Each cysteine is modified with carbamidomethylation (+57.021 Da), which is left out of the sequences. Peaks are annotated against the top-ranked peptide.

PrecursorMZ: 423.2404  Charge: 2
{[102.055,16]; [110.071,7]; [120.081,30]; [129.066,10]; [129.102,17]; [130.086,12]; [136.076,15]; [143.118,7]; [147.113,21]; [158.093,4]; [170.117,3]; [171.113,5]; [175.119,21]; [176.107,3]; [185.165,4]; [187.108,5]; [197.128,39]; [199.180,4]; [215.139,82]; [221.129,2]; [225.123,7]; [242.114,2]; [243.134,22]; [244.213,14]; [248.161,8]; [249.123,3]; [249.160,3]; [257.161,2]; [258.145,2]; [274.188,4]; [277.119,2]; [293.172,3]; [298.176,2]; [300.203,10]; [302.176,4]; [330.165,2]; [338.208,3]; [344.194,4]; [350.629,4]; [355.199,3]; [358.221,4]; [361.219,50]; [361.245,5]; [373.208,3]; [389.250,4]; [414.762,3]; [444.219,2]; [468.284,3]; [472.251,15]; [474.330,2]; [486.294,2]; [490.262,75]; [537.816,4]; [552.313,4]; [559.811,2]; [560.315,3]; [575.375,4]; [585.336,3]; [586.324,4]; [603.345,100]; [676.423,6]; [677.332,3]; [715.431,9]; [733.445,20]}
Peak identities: 175.119 -> y1 +R, 274.188 -> y2 +V, 361.219 -> y3 +S, 490.262 -> y4 +E, 603.345 -> y5 +L, 302.176 -> y5++, 243.134 -> b2 +EI, 158.093 -> y1-NH3, 257.161 -> y2-NH3, 344.194 -> y3-NH3, 472.251 -> y4-H2O, 585.336 -> y5-H2O, 586.324 -> y5-NH3, 293.172 -> y5-H2O++, 225.123 -> b2-H2O, 338.208 -> b3-H2O, 102.055 -> a1, 215.139 -> a2, 187.108 -> int SV, 330.165 -> int LES
Proposed peptide: EILESVR
Conf.: 0.99
Modifications: none; Molecular formula: C36H64N10O13; Intensity explained: 58%; Bonds covered: 5 of 6; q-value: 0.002; Protein: Flavin reductase like domain-containing protein (EHI_198610, C4LWQ7); Taxon: Entamoeba histolytica; Observed mass: 844.466 Da; Residues whose order the peaks leave open: E1-I2
Further peaks fit a co-eluting peptide: LGTTIITK, charge 2, m/z 423.77; its peaks: 147.113 -> y1, 171.113 -> b2, 248.161 -> y2, 361.245 -> y3, 373.208 -> b4, 474.330 -> y4, 486.294 -> b5, 575.375 -> y5, 676.423 -> y6, 733.445 -> y7

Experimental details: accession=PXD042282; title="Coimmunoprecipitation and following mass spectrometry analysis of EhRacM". Derived from Entamoeba histolytica HM-1:IMSS. The sample: strain: HM-1:IMSS; material: trophozoites; genotype: empty vector (pEhEx-HA mock); treatment: DSP crosslinking; medium: BIS medium; extract: anti-HA co-immunoprecipitation eluate. Peptides were generated by digestion with trypsin. Spectrometer: Orbitrap Fusion Lumos.